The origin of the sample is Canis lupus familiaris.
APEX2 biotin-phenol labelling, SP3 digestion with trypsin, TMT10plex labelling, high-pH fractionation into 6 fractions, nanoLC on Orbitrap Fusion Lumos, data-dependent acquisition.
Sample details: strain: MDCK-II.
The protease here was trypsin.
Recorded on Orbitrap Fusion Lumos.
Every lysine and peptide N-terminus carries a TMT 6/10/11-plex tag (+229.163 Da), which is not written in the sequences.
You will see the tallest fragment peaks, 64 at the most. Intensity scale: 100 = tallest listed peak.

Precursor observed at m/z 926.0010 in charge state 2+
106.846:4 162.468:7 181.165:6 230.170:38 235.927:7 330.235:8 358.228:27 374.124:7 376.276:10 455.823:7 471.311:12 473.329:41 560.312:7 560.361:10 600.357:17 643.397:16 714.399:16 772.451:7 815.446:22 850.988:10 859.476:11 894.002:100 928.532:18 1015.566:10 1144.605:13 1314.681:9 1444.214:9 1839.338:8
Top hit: QLENTISEM[Oxidation]SPK
Posterior probability: 99%
Formula: C73[13C]8H137N17[15N]2O27S
Theoretical neutral mass: 1849.9861 Da
Error: +0.7 ppm
Matched intensity: 82%
Cleavages seen: 11 of 11
From protein: KIAA1217 (KIAA1217, A0A8P0S9T5)
Protein positions: 1738-1749
Taxon: Canis lupus
Observed mass: 1849.987 Da
Peak assignments: 376.276 = y(1), 473.329 = y(2), 560.361 = y(3), 358.228 = b(1), 471.311 = b(2), 600.357 = b(3), 714.399 = b(4), 815.446 = b(5), 928.532 = b(6), 1015.566 = b(7), 1144.605 = b(8), 643.397 = y(4)-CH4SO, 859.476 = y(6)-CH4SO, 1314.681 = b(10)-CH4SO, 330.235 = a(1), 894.002 = parent-CH4SO 2+, 230.170 = tag ion